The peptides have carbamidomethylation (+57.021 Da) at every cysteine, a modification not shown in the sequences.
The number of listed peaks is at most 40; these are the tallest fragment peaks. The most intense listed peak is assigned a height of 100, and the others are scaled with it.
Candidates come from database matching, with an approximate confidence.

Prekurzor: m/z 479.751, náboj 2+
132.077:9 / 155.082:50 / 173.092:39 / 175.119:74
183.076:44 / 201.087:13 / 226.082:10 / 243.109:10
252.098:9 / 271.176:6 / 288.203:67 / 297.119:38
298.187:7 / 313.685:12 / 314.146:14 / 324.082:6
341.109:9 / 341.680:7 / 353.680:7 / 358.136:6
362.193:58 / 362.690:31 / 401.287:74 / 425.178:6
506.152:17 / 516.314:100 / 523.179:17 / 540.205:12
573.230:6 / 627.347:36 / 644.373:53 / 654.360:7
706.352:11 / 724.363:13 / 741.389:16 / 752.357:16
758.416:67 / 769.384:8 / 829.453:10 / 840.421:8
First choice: EANQDLLR, 0.99
Mods: none | Theoretical neutral mass: 957.4880 Da | Matched intensity: 70% | Cleavages seen: 7 of 7
Labelled peaks: 173.092 = a2; 175.119 = y1; 183.076 = b2-H2O; 201.087 = b2; 243.109 = int NQ; 271.176 = y2-NH3; 288.203 = y2; 297.119 = b3-H2O; 313.685 = y5-H2O++; 314.146 = int ANQ; 358.136 = int NQD; 401.287 = y3; 425.178 = b4-H2O; 516.314 = y4; 540.205 = b5-H2O; 627.347 = y5-NH3; 644.373 = y5; 741.389 = y6-NH3; 758.416 = y6; 829.453 = y7

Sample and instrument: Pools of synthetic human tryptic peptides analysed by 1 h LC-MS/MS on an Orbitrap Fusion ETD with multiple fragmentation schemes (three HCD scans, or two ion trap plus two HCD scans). Fragmented using HCD. Source: synthetic peptides.